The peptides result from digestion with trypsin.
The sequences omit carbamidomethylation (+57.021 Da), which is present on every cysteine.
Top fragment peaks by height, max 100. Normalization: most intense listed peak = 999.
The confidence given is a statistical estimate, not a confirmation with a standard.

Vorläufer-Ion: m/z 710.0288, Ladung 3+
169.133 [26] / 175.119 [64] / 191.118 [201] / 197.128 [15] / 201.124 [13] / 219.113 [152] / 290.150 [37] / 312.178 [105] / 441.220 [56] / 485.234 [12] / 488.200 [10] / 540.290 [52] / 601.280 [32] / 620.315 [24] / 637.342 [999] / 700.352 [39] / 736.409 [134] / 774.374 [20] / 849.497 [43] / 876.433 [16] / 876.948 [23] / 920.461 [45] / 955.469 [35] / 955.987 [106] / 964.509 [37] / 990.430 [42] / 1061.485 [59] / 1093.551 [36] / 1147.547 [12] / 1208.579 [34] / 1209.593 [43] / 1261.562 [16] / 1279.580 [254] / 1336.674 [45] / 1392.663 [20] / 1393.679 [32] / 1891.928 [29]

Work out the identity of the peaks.
y1 at 175.119; y2 at 312.178; y3 at 441.220; y4 at 540.290; y5 at 637.342; y6 at 736.409; y7 at 849.497; y8 at 964.509; y9 at 1093.551; y10 at 1208.579; y11 at 1336.674; b2 at 219.113; b3 at 290.150; b12 at 1279.580; b13 at 1392.663; y5-NH3 at 620.315; y17-H2O at 1891.928; b8-H2O at 774.374; b12-H2O at 1261.562; a2 at 191.118; int VP-CO at 169.133; int VP at 197.128; int TV at 201.124; int KDED at 488.200; y10 iso1 at 1209.593

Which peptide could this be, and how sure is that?
AFASSQTVKDEDIVPVEHR
P(correct): 99%

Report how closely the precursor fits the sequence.
Error in ppm: +2.3 (calculated m/z 710.0272).

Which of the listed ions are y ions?
y1, y2, y3, y4, y5, y6, y7, y8, y9, y10 and y11.

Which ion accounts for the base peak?
Identity of m/z 637.342: y5 - the last 5 residues (PVEHR), charge 1+.